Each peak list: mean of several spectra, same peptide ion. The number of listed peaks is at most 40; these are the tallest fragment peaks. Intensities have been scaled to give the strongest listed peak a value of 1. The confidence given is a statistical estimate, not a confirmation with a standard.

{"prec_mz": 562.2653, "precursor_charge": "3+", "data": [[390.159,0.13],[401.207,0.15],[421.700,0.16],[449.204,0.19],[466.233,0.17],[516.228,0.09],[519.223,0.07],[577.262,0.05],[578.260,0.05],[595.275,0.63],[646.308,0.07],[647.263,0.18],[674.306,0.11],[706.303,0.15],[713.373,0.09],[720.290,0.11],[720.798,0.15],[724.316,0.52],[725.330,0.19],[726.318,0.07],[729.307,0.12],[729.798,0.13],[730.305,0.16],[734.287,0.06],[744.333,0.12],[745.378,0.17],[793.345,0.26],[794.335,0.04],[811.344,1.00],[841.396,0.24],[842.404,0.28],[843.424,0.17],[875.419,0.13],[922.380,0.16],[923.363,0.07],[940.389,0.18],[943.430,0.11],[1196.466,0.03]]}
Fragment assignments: 811.344 -> y6, 595.275 -> y4, 724.316 -> y5, 793.345 -> y12²⁺, 725.330 -> y5 iso1, 449.204 -> y3-NH3, 647.263 -> internal-PEYQE, 940.389 -> y7, 745.378 -> b6, 466.233 -> y3, 922.380 -> y7-H2O, 730.305 -> y11²⁺ iso2, 720.798 -> y11-NH3²⁺, 706.303 -> y5-H2O, 729.798 -> y11²⁺ iso1, 390.159 -> internal-PEY, 729.307 -> y11²⁺, 943.430 -> b8-H2O, 674.306 -> b11²⁺, 720.290 -> y11-H2O²⁺, 923.363 -> y7-NH3, 734.287 -> internal-PEYQES, 578.260 -> y4-NH3, 577.262 -> y4-H2O, 794.335 -> y6-NH3
Best candidate: VKPEYQESEEQYR (almost certain)
Modified residues: none; Chemical formula: C73H109N19O27; Calculated mass: 1683.7740 Da; Intensity explained: 75%; Residues whose order the peaks leave open: P3-Q6, Y12-R13

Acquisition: The sample material stems from Zea mays. Frag. method: CID.